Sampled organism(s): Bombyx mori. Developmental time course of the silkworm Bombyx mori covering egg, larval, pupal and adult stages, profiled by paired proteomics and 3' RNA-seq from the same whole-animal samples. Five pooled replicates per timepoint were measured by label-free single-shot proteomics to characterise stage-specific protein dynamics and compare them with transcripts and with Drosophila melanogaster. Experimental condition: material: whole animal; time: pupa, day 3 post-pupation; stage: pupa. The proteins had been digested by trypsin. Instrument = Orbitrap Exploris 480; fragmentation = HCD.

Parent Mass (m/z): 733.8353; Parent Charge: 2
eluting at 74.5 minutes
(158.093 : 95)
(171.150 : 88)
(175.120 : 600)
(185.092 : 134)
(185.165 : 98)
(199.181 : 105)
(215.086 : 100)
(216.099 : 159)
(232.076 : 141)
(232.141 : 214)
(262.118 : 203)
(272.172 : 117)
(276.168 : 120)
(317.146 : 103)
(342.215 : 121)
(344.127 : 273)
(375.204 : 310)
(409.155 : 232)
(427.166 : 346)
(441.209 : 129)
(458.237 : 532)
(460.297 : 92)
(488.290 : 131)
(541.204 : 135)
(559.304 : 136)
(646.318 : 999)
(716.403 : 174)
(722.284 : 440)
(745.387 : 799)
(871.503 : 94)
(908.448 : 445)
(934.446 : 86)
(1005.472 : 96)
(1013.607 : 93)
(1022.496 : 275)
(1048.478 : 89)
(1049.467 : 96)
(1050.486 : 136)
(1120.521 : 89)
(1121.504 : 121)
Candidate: C(pyrocam)VTTNYVSTPEGR (0.70)
Precursor neutral mass: 1465.656 Da
Interpreted peaks: 646.32 = y6+ | 745.39 = y7+ | 175.12 = y1+ | 458.24 = y4+ | 908.45 = y8+ | 722.28 = b6+ | 427.17 = b4-H2O+ | 1022.50 = y9+ | 344.13 = b3+ | 232.14 = y2+ | 216.10 = internal TN | 541.20 = b5-H2O+ | 441.21 = y4-NH3+ | 317.15 = internal TTN | 215.09 = a2+ | 1005.47 = y9-NH3+ | 158.09 = y1-NH3+